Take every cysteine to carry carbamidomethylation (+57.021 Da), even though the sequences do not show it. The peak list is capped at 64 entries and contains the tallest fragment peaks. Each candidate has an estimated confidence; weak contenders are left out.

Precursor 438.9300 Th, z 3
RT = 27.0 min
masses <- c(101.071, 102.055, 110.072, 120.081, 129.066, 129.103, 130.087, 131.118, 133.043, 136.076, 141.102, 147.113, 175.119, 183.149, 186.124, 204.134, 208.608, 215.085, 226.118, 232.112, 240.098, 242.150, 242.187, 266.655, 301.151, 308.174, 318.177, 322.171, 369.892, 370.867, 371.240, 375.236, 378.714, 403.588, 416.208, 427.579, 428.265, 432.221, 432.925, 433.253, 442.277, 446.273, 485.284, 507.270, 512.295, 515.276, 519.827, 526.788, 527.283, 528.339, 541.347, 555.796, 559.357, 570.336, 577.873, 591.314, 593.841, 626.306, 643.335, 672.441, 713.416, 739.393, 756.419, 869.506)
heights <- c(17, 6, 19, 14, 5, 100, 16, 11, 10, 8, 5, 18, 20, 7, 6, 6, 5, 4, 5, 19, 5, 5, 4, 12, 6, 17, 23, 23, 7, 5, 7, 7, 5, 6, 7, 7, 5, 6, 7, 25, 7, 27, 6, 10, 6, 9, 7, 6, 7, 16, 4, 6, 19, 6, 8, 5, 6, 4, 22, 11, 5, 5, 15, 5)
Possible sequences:
  CVRVQLIKNGK: high, 99%
Chemical formula: C56H103N19O15S | Calculated monoisotopic mass: 1313.7602 Da | Cleavages seen: 10 of 10 | Neutral mass: 1313.768 Da | Order taken from the database: none
Explained peaks: Imm-Q at 101.071, y1-H2O at 129.103, y1-NH3 at 130.087, a1 at 133.043, y1 at 147.113, y2-H2O at 186.124, y2 at 204.134, b3++ at 208.608, a2 at 232.112, internal-QL at 242.150, internal-IK at 242.187, y3-NH3 at 301.151, y3 at 318.177, b5++ at 322.171, b6++ at 378.714, b3 at 416.208, y4-H2O at 428.265, parent-H2O+++ at 432.925, parent-NH3+++ at 433.253, y4 at 446.273, b4 at 515.276, y9-NH3++ at 519.827, y9++ at 528.339, y5 at 559.357, y10++ at 577.873, b5-NH3 at 626.306, b5 at 643.335, y6 at 672.441, b6-NH3 at 739.393, b6 at 756.419, b7 at 869.506

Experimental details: Material from Homo sapiens was analysed. Conditions of this sample: strain: K562; material: cytoplasmic fraction; extract: total protein; method: nanoLC-MS/MS Q Exactive Plus, data-dependent; fraction: unfractionated. Proteolysis: trypsin. Method used for fragmentation: HCD.